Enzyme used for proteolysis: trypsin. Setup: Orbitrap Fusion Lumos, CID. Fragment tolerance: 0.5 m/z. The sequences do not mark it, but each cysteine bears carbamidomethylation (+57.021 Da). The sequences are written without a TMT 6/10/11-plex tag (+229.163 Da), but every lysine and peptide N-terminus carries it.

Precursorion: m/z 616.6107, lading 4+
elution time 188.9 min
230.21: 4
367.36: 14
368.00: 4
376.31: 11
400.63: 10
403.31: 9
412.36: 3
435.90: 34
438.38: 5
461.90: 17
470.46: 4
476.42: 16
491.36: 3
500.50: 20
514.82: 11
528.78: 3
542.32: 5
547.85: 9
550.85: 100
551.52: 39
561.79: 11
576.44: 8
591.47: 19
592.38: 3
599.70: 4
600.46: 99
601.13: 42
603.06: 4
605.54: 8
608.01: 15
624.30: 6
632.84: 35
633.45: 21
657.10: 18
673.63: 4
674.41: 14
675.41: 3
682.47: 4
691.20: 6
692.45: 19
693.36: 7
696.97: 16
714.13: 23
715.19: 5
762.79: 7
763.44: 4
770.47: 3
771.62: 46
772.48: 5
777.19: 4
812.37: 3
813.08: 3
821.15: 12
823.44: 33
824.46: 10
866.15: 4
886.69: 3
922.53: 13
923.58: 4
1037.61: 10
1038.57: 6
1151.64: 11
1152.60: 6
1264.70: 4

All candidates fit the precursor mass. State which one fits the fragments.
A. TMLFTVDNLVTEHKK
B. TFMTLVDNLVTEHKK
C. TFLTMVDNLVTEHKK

Result: C, TFLTMVDNLVTEHKK. Matched b and y ions by option: 23 for A, 22 for B and 25 for C.

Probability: 0.99
Assignments:
376.31: y1
367.36: y2^2+
435.90: y3^2+
500.50: y4^2+
550.85: y5^2+
600.46: y6^2+
657.10: y7^2+
714.13: y8^2+
476.42: y8^3+
771.62: y9^2+
514.82: y9^3+
821.15: y10^2+
547.85: y10^3+
886.69: y11^2+
692.45: b4
823.44: b5
922.53: b6
461.90: b6^2+
1037.61: b7
1151.64: b8
576.44: b8^2+
1264.70: b9
632.84: b9^2+
682.47: b10^2+
866.15: b13^2+
696.97: b14^3+
674.41: b4-H2O
591.47: b3 or y11^3+
675.41: b4-H2O iso1
693.36: b4 iso1
824.46: b5 iso1
923.58: b6 iso1
1038.57: b7 iso1
1152.60: b8 iso1